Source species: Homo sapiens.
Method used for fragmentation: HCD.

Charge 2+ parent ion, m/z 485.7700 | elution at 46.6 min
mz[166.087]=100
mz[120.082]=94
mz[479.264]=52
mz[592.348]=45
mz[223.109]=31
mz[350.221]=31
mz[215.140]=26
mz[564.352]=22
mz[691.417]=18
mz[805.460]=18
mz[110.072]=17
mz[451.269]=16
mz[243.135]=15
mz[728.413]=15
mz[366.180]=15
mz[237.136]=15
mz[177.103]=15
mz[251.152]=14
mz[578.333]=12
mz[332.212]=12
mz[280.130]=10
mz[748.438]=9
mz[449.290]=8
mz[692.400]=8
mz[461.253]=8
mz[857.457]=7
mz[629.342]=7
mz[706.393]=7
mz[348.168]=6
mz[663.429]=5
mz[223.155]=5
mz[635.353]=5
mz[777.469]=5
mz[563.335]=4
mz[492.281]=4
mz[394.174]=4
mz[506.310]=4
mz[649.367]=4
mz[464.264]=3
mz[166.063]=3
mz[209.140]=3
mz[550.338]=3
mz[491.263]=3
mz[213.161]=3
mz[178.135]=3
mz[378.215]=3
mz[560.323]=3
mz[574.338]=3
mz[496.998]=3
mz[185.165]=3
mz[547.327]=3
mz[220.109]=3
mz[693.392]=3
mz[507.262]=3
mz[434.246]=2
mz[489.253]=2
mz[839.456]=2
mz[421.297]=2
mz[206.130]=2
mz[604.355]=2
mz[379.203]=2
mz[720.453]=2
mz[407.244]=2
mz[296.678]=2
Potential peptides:
1. LEVHLVGGF (prob. 90%)
Mods: none; Formula: C46H71N11O12; Source protein: Protein N-terminal asparagine amidohydrolase (NTAN1, Q96AB6); Protein's organism: Homo sapiens; Measured neutral mass: 969.525 Da; Residues whose order the peaks leave open: none
Interpreted peaks: 166.087 is y1 | 223.109 is y2 | 280.130 is y3 | 379.203 is y4 | 492.281 is y5 | 629.342 is y6 | 728.413 is y7 | 857.457 is y8 | 243.135 is b2 | 479.264 is b4 | 592.348 is b5 | 296.678 is b5^2 | 691.417 is b6 | 748.438 is b7 | 805.460 is b8 | 461.253 is b4-18 | 574.338 is b5-18 | 215.140 is a2 | 451.269 is a4 | 564.352 is a5 | 777.469 is a8 | 185.165 is int(LV-28) | 209.140 is int(VH-28) | 213.161 is int(LV) | 223.155 is int(HL-28) | 237.136 is int(VH) | 251.152 is int(HL) | 348.168 is int(EVH-18) | 350.221 is int(VHL) | 366.180 is int(EVH) | 407.244 is int(HLVG) | 449.290 is int(VHLV) | 110.072 is immonium H | 120.082 is immonium F